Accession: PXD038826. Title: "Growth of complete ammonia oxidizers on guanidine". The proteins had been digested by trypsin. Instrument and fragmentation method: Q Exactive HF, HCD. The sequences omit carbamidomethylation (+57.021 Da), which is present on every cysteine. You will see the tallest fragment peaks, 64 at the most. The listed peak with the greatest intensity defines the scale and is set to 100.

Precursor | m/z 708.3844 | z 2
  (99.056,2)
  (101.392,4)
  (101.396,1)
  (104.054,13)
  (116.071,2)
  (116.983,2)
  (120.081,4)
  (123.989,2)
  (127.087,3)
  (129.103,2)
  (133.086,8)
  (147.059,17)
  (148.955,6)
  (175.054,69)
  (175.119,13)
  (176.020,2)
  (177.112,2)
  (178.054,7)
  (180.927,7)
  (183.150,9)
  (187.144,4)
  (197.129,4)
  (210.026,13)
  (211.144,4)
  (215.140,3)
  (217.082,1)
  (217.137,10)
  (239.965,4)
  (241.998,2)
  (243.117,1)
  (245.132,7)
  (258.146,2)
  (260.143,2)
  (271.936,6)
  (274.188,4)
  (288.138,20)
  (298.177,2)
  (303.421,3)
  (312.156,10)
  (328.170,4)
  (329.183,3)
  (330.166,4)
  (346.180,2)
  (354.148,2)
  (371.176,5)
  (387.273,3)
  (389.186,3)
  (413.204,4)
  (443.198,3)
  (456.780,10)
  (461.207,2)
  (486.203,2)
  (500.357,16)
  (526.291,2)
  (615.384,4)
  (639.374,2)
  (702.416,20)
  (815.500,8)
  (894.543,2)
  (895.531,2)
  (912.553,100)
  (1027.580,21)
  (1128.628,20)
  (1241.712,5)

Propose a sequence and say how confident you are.
[Carbamyl]-MLTDPISDLLVR - 90%

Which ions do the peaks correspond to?
mz,ion
175.119,y1
274.188,y2
387.273,y3
500.357,y4
615.384,y5
702.416,y6
815.500,y7
912.553,y8
456.780,y8++
1027.580,y9
1128.628,y10
1241.712,y11
175.054,b1
288.138,b2
389.186,b3
894.543,y8-H2O
895.531,y8-NH3
371.176,b3-H2O
486.203,b4-H2O
147.059,a1
260.143,a2
183.150,PI-CO internal
187.144,LT-CO internal
197.129,LT-H2O internal
211.144,PI internal
215.140,LT internal
217.082,TD internal
298.177,PIS internal
312.156,LTD-H2O internal
330.166,LTD internal
413.204,DPIS internal
526.291,PISDL internal
639.374,PISDLL internal
104.054,imm(M)

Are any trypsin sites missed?
None.

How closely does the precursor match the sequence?
Calculation gives m/z 708.3818, hence an error of +3.7 ppm.

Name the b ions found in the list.
b1, b2 and b3.